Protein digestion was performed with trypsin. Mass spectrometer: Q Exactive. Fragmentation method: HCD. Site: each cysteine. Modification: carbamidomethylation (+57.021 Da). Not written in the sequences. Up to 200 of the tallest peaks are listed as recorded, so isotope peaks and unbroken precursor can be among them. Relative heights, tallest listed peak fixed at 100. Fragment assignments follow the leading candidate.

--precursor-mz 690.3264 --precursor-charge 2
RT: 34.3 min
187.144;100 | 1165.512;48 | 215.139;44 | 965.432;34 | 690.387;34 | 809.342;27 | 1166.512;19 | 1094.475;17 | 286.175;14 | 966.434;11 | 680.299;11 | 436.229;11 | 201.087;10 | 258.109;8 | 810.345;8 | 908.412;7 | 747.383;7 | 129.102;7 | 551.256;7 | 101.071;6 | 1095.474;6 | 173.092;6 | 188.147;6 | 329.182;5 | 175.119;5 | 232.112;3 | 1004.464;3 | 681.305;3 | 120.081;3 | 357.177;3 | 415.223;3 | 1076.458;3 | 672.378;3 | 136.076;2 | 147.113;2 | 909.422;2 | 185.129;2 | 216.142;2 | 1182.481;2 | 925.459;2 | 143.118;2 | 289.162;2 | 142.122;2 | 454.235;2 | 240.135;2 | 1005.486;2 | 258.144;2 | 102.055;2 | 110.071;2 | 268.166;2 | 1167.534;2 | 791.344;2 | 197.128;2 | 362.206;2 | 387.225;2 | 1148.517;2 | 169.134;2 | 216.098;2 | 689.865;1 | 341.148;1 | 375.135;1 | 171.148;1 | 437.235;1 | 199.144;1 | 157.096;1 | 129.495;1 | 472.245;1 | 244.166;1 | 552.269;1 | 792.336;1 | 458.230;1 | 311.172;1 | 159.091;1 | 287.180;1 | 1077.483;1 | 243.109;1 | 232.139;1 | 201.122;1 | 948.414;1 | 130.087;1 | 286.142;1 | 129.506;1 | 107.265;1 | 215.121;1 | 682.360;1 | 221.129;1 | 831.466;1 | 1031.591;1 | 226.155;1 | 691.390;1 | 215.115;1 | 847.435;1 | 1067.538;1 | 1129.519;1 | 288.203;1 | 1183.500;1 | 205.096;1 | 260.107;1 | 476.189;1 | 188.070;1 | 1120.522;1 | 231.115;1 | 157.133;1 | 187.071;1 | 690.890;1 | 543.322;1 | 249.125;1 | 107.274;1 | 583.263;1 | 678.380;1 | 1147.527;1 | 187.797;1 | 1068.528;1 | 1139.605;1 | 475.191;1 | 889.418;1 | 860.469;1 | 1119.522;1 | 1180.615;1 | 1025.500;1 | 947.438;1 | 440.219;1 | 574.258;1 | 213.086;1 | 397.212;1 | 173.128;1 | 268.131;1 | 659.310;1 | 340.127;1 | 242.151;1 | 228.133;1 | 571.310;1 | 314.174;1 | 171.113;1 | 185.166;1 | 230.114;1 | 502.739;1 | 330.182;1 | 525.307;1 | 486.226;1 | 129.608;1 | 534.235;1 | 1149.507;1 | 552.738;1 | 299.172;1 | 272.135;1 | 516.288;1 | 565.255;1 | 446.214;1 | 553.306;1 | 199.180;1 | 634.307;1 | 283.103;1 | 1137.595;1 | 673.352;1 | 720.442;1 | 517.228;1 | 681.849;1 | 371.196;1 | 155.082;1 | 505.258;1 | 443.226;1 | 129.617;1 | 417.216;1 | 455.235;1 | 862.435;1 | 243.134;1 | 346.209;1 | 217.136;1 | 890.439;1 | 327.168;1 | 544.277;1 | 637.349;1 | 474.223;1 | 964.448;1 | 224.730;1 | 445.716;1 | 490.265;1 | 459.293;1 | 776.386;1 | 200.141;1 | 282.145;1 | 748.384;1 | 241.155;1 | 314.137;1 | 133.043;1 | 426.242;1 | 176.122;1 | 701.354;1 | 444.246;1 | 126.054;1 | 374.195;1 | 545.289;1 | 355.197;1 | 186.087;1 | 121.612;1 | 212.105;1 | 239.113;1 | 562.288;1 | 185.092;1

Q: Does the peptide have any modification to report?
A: Nope.

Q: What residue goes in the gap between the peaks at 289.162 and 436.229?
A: The residue mass of phenylalanine (F) is 147.068, which matches the gap of 147.067.

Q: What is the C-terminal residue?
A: Residue: arginine (R).

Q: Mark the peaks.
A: y1 +R 175.119, y2 +N 289.162, y3 +F 436.229, y4 +D 551.256, y5 +E 680.299, y6 +E 809.342, y7 +V 908.412, y8 +G 965.432, y9 +E 1094.475, y10 +A 1165.512, y10 2+ 583.263, b2 +TI 215.139, b3 +A 286.175, b4 +E 415.223, b5 +G 472.245, b6 +V 571.310, y2-NH3 272.135, y4-NH3 534.235, y8-NH3 948.414, y9-H2O 1076.458, y10-H2O 2+ 574.258, b2-H2O 197.128, b3-H2O 268.166, b4-H2O 397.212, a2 187.144, a4 387.225, a5 444.246, internal-GV-CO 129.102, internal-GV 157.096, internal-IA-CO 157.133, internal-AE-CO 173.092, internal-IA 185.129, internal-EG 187.071, internal-AE 201.087, internal-AEG 258.109, internal-EGV-H2O 268.131, internal-EGV 286.142, internal-IAE 314.174, internal-AEGV 357.177, E immonium 102.055, F immonium 120.081, y1 M+1 176.122, a2 M+1 188.147, b2 M+1 216.142, b3 M+1 287.180, y3 M+1 437.235, y5 M+1 681.305, y6 M+1 810.345, y7 M+1 909.422, y8 M+1 966.434, y9 M+1 1095.474, y10 M+1 1166.512

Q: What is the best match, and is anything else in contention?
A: TIAEGVEEDFNR
Certainty: confident, 99%
Lower-ranked matches: none found